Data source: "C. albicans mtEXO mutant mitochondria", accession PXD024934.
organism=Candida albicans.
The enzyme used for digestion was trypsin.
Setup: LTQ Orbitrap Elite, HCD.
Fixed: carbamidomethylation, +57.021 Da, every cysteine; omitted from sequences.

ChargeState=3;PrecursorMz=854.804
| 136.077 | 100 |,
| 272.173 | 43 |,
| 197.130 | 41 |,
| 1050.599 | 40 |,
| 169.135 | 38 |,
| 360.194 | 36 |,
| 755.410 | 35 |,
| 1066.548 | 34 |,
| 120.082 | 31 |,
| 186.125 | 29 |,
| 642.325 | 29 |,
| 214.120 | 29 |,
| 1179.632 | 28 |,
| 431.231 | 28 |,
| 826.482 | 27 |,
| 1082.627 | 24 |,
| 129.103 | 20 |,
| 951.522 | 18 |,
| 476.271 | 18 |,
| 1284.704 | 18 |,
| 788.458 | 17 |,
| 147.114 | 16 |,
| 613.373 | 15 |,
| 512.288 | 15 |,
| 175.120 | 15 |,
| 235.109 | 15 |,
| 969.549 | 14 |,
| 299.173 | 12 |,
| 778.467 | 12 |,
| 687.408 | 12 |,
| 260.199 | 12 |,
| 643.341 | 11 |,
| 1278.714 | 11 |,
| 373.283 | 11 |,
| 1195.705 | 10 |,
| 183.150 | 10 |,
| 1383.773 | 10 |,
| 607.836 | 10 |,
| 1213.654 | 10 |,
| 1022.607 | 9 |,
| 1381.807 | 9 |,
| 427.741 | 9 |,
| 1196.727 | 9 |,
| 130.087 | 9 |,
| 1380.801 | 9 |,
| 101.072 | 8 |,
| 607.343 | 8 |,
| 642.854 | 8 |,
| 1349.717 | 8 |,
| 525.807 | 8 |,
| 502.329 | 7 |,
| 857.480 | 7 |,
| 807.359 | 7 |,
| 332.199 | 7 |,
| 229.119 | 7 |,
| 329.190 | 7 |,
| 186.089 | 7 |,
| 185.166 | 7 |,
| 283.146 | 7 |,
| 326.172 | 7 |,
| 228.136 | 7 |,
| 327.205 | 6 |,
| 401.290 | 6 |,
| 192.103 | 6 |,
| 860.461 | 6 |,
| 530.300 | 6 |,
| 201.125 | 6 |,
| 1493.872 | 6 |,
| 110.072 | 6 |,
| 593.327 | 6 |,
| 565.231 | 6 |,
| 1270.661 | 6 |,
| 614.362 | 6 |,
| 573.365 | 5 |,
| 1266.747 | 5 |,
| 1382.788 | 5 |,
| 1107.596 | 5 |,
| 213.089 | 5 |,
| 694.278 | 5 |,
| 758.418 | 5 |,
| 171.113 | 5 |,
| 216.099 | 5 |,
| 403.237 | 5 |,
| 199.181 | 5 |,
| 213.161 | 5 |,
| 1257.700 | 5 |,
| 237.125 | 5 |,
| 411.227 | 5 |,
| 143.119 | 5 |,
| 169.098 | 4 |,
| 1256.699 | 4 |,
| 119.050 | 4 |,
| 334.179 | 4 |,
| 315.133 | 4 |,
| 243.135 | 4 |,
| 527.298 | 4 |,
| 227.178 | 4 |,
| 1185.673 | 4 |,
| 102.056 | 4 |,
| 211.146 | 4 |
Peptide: RQIEDLVPVYAVLDYTNAEIIK
P(correct): 99%
Molecular formula: C117H188N28O36
Calculated monoisotopic mass: 2561.3741 Da
Share of listed intensity explained: 47%
Protein's organism: Candida albicans
Order not fixed by the main ion series: R1-E4, D14-Y15
Explained peaks: y1 at 147.114, y2 at 260.199, y3 at 373.283, y4 at 502.329, y5 at 573.365, y6 at 687.408, y7 at 788.458, y9 at 1066.548, y10 at 1179.632, y11 at 1278.714, b4 at 527.298, b5 at 642.325, b6 at 755.410, b7^2+ at 427.741, b8 at 951.522, b8^2+ at 476.271, b9 at 1050.599, b9^2+ at 525.807, b10 at 1213.654, b10^2+ at 607.343, b11 at 1284.704, b11^2+ at 642.854, b12 at 1383.773, y1-18 at 129.103, y1-17 at 130.087, a9 at 1022.607, a10 at 1185.673, internal NAE at 315.133, internal VYA at 334.179, internal PVY at 360.194, internal PVYA at 431.231, internal PVYAV at 530.300, immonium Q at 101.072, immonium E at 102.056, immonium Y at 136.077